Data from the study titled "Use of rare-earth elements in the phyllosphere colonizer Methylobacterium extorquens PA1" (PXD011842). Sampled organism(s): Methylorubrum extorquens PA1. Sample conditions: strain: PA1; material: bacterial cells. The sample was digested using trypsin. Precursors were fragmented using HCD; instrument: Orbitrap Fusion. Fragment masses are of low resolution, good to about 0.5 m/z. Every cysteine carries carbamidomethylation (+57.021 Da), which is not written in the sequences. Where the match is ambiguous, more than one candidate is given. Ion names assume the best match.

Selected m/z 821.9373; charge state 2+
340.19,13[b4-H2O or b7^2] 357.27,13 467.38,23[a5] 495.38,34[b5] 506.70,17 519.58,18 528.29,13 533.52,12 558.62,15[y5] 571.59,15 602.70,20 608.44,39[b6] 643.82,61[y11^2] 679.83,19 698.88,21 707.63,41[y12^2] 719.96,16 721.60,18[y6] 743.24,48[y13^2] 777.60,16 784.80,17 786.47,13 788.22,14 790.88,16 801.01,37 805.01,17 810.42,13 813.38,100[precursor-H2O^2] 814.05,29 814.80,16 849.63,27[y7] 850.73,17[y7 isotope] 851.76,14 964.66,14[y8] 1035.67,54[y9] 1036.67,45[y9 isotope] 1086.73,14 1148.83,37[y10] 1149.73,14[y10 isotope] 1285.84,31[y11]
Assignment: GTAQHIADKYAQLAR
Conf.: 0.99
Next best: none in contention
Elemental formula: C71H115N23O22 | Explained intensity: 62% | Cleavages seen: 9 of 14 | Observed mass: 1641.860 Da | Order not fixed by the main ion series: G1-T2, A11-R15